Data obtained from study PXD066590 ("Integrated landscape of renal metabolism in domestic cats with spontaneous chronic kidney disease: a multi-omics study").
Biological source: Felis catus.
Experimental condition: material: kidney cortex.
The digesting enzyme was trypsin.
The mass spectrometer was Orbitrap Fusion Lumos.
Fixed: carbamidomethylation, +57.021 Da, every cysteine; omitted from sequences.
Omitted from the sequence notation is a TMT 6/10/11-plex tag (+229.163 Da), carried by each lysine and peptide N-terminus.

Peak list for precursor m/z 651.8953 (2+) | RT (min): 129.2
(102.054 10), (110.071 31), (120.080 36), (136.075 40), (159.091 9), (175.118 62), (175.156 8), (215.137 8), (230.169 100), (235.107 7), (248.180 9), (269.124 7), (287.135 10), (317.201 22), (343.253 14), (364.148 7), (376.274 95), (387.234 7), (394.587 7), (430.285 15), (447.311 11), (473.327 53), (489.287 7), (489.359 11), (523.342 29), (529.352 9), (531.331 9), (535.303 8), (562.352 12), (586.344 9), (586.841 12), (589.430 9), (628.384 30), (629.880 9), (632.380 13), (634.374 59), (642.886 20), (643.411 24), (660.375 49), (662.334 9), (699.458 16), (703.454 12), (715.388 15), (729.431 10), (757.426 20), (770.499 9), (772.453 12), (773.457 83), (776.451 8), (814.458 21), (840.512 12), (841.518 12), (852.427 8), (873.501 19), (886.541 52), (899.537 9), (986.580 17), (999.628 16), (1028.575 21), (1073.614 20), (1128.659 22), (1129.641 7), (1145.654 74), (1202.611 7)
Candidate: SLTEILLER
Assignment confidence: 0.99
Formula: C55[13C]4H104N13[15N]O18; Precursor error: +0.2 ppm; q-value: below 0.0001; Source protein: Band 7 domain-containing protein (NPHS2, A0ABI7WGR5); Taxon: Felis catus; Measured neutral mass: 1301.776 Da; Residues whose order the peaks leave open: none
Explained peaks: 102.05 imm E, 175.12 y1, 230.17 tag ion, 287.14 y2-NH3, 317.20 b1, 430.29 b2, 531.33 b3, 632.38 a4, 642.89 parent-H2O²⁺, 643.41 y5, 660.38 b4, 772.45 y6, 773.46 b5, 873.50 y7, 886.54 b6, 986.58 y8, 999.63 b7, 1128.66 b8